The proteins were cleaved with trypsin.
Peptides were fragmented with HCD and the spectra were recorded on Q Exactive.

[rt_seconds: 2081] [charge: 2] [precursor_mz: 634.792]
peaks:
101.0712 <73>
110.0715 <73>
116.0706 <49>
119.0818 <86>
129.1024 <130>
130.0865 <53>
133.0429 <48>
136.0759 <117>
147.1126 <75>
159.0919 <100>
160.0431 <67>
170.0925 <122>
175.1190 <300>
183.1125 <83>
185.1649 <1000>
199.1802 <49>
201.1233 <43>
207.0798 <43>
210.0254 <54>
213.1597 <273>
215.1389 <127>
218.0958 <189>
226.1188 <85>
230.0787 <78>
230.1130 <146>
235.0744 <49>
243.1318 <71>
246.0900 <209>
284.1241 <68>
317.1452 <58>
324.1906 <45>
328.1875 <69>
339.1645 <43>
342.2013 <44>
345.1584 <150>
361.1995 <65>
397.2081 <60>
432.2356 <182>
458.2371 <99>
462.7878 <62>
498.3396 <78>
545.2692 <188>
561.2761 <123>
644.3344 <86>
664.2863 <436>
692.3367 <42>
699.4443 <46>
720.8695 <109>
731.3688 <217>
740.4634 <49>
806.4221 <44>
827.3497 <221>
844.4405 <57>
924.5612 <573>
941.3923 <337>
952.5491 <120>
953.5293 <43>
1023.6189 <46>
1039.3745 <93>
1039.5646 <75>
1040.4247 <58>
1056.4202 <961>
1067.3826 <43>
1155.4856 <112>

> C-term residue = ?
R (arginine).

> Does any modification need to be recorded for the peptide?
No, there is none to report.

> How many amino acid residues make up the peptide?
10 amino acid residues.

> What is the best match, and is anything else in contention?
LVDNYCEAWR [very strong, 99%]

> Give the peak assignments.
136.0759  imm(Y)
159.0919  imm(W)
175.1190  y1
185.1649  a2
213.1597  b2
230.0787  int(DN)
328.1875  b3
361.1995  y2
432.2356  y3
561.2761  y4
664.2863  y5
827.3497  y6
941.3923  y7
1056.4202  y8
1155.4856  y9

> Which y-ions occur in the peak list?
y1, y2, y3, y4, y5, y6, y7, y8 and y9.

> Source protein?
Collagen alpha-1(XV) chain (COL15A1, P39059), residues 1334 to 1343.